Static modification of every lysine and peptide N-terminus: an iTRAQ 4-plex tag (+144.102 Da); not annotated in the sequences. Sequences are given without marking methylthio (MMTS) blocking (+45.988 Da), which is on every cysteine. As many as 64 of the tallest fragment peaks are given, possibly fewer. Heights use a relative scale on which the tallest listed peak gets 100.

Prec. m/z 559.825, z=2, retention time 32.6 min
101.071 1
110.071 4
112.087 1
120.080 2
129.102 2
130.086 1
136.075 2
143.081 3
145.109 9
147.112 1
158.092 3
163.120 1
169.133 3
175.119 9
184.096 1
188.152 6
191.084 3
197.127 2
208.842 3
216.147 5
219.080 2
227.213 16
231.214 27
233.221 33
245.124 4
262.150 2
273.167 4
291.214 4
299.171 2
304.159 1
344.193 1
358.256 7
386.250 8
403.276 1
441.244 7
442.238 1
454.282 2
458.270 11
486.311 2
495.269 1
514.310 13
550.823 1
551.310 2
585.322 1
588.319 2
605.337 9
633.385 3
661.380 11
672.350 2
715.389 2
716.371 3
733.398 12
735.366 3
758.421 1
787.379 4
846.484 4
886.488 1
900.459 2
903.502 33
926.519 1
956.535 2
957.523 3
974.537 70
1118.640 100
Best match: AGLQFPVSR 0.99
Monoisotopic mass: 1117.6366 Da
Cleavages seen: 8 of 8
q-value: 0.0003
Neutral mass: 1117.635 Da
Order taken from the database: none
Labelled peaks:
ion	m/z
imm Q	101.071
imm R-17	112.087
imm F	120.080
whole tag	145.109
y1-17	158.092
y1	175.119
a1	188.152
b1	216.147
y2-17	245.124
y2	262.150
b2	273.167
int GLQ	299.171
y3-17	344.193
a3	358.256
b3	386.250
y4-17	441.244
y4	458.270
a4	486.311
b4	514.310
parent-18^2+	550.823
parent-17^2+	551.310
y5-17	588.319
y5	605.337
a5	633.385
b5	661.380
y6-18	715.389
y6-17	716.371
y6	733.398
b6	758.421
y7	846.484
y8	903.502
b8-18	926.519
parent	1118.640

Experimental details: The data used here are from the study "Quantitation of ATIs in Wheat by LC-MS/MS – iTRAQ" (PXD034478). The study covers Triticum aestivum and Triticum turgidum subsp. durum. Sample conditions: material: wholemeal flour (grain); extract: total extractable protein (50% 1-propanol, Tris-HCl, DTT), tryptic peptides; itraq mix: control cultivar (114, 116) and ATI-silenced line (115, 117). The proteins had been digested by trypsin. Spectra from Q Exactive HF.